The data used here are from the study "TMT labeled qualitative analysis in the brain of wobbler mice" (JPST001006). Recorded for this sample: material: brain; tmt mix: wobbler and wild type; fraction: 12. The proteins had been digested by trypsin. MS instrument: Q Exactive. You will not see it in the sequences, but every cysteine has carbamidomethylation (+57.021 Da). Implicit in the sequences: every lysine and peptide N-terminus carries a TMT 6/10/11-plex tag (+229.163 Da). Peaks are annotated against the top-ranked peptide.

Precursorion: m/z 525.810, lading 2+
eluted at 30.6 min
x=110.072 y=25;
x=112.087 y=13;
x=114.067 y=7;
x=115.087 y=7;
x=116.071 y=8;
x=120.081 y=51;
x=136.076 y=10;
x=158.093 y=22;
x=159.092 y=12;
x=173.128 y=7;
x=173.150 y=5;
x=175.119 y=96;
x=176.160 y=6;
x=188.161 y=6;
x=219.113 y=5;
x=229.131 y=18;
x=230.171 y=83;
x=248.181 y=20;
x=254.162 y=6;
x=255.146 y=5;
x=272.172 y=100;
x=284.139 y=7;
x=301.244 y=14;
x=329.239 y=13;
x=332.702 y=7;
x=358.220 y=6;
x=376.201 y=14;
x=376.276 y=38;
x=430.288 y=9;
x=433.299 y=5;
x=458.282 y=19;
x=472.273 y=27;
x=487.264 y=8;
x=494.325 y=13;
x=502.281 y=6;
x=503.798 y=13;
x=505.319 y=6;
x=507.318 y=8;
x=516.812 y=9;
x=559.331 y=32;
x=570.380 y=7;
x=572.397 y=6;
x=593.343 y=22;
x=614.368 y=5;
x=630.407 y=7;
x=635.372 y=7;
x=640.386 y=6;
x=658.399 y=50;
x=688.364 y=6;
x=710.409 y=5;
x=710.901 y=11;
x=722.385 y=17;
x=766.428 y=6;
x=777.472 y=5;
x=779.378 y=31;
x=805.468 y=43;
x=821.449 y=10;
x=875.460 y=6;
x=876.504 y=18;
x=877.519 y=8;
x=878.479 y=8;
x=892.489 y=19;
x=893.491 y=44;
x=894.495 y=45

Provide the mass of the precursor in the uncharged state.
1049.605 Da, obtained as 2 × (m/z − 1.00728).

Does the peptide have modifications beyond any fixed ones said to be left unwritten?
None to report.

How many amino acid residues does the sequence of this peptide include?
The peptide is 7 residues long.

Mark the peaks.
{"175.119": "y1 +R", "593.343": "y5", "722.385": "y6 +E", "329.239": "b1 +V", "458.282": "b2 +E", "559.331": "b3 +T", "658.399": "b4 +V", "805.468": "b5 +F", "876.504": "b6 +A", "158.093": "y1-NH3", "229.131": "y2-NH3", "376.201": "y3-NH3", "640.386": "b4-H2O", "301.244": "a1", "430.288": "a2", "630.407": "a4", "777.472": "a5", "516.812": "precursor-H2O²⁺", "112.087": "Imm-R-NH3", "120.081": "Imm-F", "230.171": "intact tag"}

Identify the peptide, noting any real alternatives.
VETVFAR
Posterior probability: 0.99

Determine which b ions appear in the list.
b1, b2, b3, b4, b5 and b6.

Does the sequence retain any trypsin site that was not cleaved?
None.

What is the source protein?
Phosphatidylinositol 4,5-bisphosphate 5-phosphatase A (Inpp5j, P59644), residues 758 to 764.

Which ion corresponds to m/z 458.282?
The ion observed at m/z 458.282 is b2. It represents the first 2 residues (VE), charge 1+.